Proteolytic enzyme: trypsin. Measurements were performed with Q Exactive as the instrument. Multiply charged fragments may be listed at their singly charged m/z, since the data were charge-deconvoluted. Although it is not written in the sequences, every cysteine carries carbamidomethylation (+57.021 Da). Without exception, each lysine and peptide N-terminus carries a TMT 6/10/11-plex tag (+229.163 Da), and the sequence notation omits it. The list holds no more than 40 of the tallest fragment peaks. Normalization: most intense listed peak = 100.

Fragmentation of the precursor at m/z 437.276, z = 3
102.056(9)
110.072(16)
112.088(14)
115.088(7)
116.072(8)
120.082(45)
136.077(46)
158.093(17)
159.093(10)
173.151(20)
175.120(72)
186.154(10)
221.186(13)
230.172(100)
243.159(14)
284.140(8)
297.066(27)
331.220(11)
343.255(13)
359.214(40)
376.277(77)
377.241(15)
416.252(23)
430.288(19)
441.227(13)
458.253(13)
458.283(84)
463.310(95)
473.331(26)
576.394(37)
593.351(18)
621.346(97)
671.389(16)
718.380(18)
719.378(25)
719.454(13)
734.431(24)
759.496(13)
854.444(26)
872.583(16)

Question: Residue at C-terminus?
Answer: K = lysine.

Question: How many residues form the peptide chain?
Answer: Number of residues: 7.

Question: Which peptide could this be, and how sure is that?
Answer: YVELISK
P(correct): 90%

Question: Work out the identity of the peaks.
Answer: 376.28 = y1, 463.31 = y2, 576.39 = y3, 621.35 = b3, 734.43 = b4, 593.35 = a3, 102.06 = immonium E, 136.08 = immonium Y, 230.17 = tag ion

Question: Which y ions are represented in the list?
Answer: y1, y2 and y3.

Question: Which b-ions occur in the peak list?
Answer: b3 and b4.

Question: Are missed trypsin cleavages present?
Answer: Zero missed sites.

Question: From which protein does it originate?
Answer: Methyl-accepting chemotaxis protein (H16_B0233, Q0K4P0), residues 133 to 139.